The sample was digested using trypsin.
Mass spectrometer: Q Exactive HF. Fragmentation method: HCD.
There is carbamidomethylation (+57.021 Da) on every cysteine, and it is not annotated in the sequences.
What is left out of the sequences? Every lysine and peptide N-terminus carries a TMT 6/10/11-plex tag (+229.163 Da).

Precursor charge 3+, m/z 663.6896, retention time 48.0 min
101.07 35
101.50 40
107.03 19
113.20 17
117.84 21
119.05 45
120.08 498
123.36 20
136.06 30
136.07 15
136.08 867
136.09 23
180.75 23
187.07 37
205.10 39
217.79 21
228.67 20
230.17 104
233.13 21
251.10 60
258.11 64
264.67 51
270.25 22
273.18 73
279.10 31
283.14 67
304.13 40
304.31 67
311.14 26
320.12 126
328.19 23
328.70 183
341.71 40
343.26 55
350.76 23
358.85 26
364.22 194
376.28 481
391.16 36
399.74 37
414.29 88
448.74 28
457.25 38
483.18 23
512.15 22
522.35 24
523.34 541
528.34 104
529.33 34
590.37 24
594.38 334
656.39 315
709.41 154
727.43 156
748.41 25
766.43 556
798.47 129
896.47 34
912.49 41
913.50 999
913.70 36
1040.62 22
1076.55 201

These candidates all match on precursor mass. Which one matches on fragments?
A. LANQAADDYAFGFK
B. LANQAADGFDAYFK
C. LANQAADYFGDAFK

It is C, LANQAADYFGDAFK. In terms of matched b and y ions, the counts are 12 for A, 10 for B and 14 for C.

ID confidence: very high
Identified fragments: 101.07 is imm(Q) | 120.08 is imm(F) | 136.08 is imm(Y) | 187.07 is int. AD | 205.10 is int. FG | 230.17 is cleaved tag | 251.10 is int. DY-CO | 258.11 is int. AAD | 279.10 is int. DY | 283.14 is int. YF-CO | 311.14 is int. YF | 320.12 is int. FGD | 343.26 is b1 | 376.28 is y1 | 391.16 is int. FGDA | 414.29 is b2 | 448.74 is y6-NH3(2+) | 457.25 is y6(2+) | 523.34 is y2 | 528.34 is b3 | 594.38 is y3 | 656.39 is b4 | 709.41 is y4 | 727.43 is b5 | 748.41 is y5-H2O | 766.43 is y5 | 798.47 is b6 | 896.47 is b7-NH3 | 913.50 is b7 | 1076.55 is b8